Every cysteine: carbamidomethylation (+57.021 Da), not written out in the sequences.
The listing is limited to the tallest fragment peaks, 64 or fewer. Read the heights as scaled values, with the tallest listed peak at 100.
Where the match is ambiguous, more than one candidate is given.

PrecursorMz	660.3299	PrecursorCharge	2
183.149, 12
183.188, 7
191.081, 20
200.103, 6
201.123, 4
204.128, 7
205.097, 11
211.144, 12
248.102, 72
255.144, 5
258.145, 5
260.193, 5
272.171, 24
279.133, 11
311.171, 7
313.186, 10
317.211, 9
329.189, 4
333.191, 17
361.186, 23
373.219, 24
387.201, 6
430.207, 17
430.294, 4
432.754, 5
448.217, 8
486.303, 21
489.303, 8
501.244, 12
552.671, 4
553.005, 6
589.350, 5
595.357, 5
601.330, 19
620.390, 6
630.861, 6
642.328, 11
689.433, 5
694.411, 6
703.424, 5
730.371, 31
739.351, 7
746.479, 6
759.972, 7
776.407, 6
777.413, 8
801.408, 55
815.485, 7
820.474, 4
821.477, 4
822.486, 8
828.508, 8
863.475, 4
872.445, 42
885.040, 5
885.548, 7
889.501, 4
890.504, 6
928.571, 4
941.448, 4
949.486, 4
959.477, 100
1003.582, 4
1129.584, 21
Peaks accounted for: y2 = 272.171, y3 = 373.219, y4 = 486.303, y5 = 601.330, y6 = 730.371, y7 = 801.408, y8 = 872.445, y9 = 959.477, y11 = 1129.584, b1 = 191.081, b2 = 248.102, b3 = 361.186, b4 = 448.217, y2-NH3 = 255.144, b4-H2O = 430.207, b5-H2O = 501.244, a3 = 333.191, int LS = 201.123, int GLS = 258.145
Sequence: [Carbamyl]-FGLSAAEDITPR
Confidence in the match: almost certain
Lower-ranked matches: -
Modifications: carbamylation on the N-terminus
Molecular formula: C57H90N16O20
Calculated monoisotopic mass: 1318.6517 Da
Error: -4.9 ppm
Matched intensity: 64%
Protein match: Protein PAXX (PAXX, Q9BUH6)
Protein's organism: Homo sapiens
Measured neutral mass: 1318.645 Da
Residues whose order the peaks leave open: P11-R12

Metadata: The sample was prepared from Homo sapiens. Recorded for this sample: strain: BT-474; material: cultured breast cancer cells; extract: full proteome, hydrophilic strong anion exchange fractionation; fraction: 9. enzyme=trypsin. Dissociation method: HCD.